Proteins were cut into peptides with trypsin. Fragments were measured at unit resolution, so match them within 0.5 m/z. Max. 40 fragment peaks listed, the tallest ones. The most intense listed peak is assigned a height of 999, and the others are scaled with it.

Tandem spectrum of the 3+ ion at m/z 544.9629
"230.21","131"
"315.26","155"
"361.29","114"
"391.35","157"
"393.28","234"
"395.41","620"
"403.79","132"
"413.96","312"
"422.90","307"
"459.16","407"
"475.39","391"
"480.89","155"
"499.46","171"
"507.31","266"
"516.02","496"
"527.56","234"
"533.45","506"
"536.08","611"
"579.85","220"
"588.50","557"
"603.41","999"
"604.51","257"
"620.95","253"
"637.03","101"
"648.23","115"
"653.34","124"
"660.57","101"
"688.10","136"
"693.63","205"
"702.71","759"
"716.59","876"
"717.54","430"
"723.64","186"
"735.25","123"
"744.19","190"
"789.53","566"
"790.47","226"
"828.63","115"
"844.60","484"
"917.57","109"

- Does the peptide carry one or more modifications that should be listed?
  No, nothing to report.

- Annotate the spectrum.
  - 361.29: y3 +TLK
- 475.39: y4 +N
- 588.50: y5 +L
- 716.59: y6 +Q
- 844.60: y7 +Q
- 422.90: y7²⁺
- 516.02: y8²⁺ +W
- 620.95: y10²⁺ +PL
- 702.71: y11²⁺ +Y
- 230.21: b2 +TQ
- 393.28: b3 +Y
- 603.41: b5 +PL
- 789.53: b6 +W
- 395.41: b6²⁺
- 917.57: b7 +Q
- 459.16: b7²⁺
- 579.85: b9²⁺ +QL
- 637.03: b10²⁺ +N
- 744.19: b12²⁺ +TL
- 693.63: y11-H2O²⁺
- 604.51: b5+i
- 717.54: y6+i
- 790.47: b6+i

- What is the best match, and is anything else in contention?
  TQYPLWQQLNTLK
How sure: 0.99
Next best: none close